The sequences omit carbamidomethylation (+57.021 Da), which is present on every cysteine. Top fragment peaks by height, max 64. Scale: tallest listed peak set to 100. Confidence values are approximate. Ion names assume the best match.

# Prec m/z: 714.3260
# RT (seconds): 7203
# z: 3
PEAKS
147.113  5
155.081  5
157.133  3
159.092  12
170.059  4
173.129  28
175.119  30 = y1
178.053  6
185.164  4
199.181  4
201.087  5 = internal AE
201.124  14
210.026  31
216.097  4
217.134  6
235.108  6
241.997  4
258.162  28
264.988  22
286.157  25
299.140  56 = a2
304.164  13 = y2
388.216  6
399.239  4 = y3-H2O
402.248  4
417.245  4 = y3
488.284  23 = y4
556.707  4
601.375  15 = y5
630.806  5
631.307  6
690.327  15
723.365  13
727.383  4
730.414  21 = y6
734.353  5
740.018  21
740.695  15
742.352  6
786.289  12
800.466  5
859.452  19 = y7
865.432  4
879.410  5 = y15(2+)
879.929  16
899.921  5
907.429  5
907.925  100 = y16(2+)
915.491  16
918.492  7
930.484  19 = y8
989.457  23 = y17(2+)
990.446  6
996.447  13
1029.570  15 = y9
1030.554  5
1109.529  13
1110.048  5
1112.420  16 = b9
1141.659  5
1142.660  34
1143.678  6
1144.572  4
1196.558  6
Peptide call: YYGGCQFVDVAEELAIER with a sodium ion in place of a proton (+21.982 Da); the site is not settled, high
Precursor neutral mass: 2139.956 Da

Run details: Proteins were cut into peptides with trypsin. Which instrument? Q Exactive.